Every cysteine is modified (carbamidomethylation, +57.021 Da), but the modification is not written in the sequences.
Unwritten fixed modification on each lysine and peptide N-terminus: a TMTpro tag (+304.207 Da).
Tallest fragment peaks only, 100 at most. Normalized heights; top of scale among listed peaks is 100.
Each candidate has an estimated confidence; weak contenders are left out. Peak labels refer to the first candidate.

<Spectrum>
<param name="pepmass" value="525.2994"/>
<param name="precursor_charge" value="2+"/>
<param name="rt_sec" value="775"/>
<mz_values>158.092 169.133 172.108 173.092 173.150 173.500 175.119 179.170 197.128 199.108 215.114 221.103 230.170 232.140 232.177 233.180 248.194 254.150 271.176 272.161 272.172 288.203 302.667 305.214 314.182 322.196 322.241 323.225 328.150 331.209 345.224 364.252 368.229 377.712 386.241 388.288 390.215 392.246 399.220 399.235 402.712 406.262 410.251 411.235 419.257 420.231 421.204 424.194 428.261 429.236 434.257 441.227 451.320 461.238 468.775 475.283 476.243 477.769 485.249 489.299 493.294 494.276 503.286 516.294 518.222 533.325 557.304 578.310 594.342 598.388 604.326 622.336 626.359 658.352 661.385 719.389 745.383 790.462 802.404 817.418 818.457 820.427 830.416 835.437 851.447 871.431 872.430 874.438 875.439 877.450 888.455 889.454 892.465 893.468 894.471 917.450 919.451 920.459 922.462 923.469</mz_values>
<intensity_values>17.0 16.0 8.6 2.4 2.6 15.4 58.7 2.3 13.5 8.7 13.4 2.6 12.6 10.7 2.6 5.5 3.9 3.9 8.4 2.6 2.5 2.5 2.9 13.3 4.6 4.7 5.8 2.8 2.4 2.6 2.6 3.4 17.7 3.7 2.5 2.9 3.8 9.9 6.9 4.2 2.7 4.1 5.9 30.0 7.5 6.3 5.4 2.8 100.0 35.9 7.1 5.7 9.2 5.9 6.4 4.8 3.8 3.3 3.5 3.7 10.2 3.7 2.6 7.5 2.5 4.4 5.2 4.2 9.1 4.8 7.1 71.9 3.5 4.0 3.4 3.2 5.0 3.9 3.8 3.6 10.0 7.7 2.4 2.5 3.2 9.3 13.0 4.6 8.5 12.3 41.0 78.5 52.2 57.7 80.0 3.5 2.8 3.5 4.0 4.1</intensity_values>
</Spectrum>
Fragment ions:
175.119 → y1 +R
232.140 → y2 +G
331.209 → y3 +V
428.261 → y4 +P
557.304 → y5 +E
658.352 → y6 +T
392.246 → b1 +S
493.294 → b2 +T
622.336 → b3 +E
719.389 → b4 +P
818.457 → b5 +V
158.092 → y1-NH3
215.114 → y2-NH3
314.182 → y3-NH3
410.251 → y4-H2O
411.235 → y4-NH3
475.283 → b2-H2O
604.326 → b3-H2O
364.252 → a1
594.342 → a3
790.462 → a5
516.294 → precursor-H2O++
254.150 → PVG internal
328.150 → TEP internal
305.214 → whole tag
First choice: STEPVGR [0.99]
Modified residues: only the fixed ones | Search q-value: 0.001 | Protein's organism: Rattus norvegicus | Order taken from the database: none

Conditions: The sample was obtained from Rattus norvegicus. The protein sample was treated with trypsin for digestion. Data were collected with HCD fragmentation on Orbitrap Fusion.